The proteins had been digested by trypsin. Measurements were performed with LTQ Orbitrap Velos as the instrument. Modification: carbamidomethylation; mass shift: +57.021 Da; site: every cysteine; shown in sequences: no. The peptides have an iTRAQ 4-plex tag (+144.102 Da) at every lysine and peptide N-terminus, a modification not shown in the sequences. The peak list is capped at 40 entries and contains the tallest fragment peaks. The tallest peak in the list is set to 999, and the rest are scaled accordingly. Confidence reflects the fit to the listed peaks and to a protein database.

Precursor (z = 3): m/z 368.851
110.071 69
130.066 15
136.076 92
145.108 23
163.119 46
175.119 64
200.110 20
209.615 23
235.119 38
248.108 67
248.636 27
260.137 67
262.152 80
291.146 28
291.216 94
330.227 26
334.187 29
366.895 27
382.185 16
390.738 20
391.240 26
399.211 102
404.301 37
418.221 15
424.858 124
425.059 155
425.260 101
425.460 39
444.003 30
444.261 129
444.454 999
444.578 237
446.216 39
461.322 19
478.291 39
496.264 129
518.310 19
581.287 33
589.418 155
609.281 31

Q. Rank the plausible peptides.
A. DWYPHSR
Probability correct: 0.99

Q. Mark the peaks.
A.
110.071 imm. H
136.076 imm. Y
175.119 y1+
200.110 y3++
248.636 y4++
260.137 b1+
262.152 y2+
382.185 y3-NH3+
399.211 y3+
418.221 a2+
446.216 b2+
496.264 y4+
581.287 a3+
609.281 b3+

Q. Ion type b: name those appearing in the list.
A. b1, b2 and b3.

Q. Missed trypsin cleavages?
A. None were missed.

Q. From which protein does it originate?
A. Heat shock protein beta-1 (HSPB1, P04792), residues 21 to 27.

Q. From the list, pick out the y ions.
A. y1, y2, y3 and y4.